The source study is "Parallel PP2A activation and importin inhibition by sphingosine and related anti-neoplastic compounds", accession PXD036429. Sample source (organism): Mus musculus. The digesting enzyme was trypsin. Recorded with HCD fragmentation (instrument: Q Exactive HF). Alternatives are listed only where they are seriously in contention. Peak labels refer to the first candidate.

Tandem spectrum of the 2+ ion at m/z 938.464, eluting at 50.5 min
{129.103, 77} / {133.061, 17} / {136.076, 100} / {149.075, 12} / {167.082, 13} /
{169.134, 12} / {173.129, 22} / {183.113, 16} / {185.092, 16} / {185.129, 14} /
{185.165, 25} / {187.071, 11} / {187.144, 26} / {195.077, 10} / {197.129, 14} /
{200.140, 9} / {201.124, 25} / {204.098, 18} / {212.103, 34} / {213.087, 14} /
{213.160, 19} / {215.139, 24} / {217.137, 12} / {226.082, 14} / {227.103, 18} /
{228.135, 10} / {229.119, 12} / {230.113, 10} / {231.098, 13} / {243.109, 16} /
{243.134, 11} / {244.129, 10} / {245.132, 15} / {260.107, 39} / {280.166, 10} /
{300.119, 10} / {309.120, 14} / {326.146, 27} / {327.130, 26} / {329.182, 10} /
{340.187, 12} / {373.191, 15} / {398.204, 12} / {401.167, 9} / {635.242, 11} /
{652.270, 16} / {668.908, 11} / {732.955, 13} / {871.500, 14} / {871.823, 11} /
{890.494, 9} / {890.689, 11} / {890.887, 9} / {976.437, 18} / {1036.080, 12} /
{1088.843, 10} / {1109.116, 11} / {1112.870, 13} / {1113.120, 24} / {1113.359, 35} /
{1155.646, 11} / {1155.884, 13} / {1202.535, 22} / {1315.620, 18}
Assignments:
- y1, 133.061
- y2-NH3, 187.071
- a2, 187.144
- b2-H2O, 197.129
- y2, 204.098
- b2, 215.139
- b3, 329.182
- b9, 976.437
- b11, 1202.535
- b12, 1315.620
Call: TLNFNAEGEPELLMLAN (0.85)
Modifications: none
Explained intensity: 15%
Bonds covered: 7 of 16
Protein match: Carbonic anhydrase 2 (CA2, P00921)
Protein positions: 227-243
Precursor neutral mass: 1874.913 Da
Residues the ladder does not order: T1-L2, F4-E9, P10-E11, L13-L15